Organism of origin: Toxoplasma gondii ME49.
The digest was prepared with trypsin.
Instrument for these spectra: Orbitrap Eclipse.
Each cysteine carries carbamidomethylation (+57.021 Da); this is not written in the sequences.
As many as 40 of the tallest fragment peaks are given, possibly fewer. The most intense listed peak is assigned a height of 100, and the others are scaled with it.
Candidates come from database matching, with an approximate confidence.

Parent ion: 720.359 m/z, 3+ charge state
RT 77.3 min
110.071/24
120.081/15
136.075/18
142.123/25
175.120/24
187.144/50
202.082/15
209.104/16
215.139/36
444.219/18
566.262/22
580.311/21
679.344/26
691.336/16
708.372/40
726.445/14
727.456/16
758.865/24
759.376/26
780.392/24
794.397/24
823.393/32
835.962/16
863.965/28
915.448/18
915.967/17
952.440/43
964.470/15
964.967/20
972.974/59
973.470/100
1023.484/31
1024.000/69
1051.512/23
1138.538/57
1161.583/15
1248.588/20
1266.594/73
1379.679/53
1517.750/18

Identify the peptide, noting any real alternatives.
{"LTDLEAHIQSVEDQEYLR": 0.99}

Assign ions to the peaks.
{"Imm-H": 110.071, "Imm-Y": 136.075, "y1": 175.120, "a2": 187.144, "internal AH": 209.104, "b2": 215.139, "y4": 580.311, "y5-NH3": 691.336, "y5": 708.372, "y12++": 758.865, "b7": 780.392, "y13++": 794.397, "y6": 823.393, "y15++": 915.448, "y7": 952.440, "y16-NH3++": 964.470, "y16-NH3++ 13C": 964.967, "y16++": 972.974, "y16++ 13C": 973.470, "y17++": 1023.484, "y8": 1051.512, "y9": 1138.538, "y10-H2O": 1248.588, "y10": 1266.594, "y11": 1379.679}

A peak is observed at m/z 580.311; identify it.
m/z 580.311 is assigned as y4, that is, the last 4 residues (EYLR), charge 1+.

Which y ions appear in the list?
y1, y4, y5, y6, y7, y8, y9, y10, y11, y12, y13, y15, y16 and y17.

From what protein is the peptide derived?
ATPase, putative (TGME49_255350, S8F6L0), residues 225 to 242.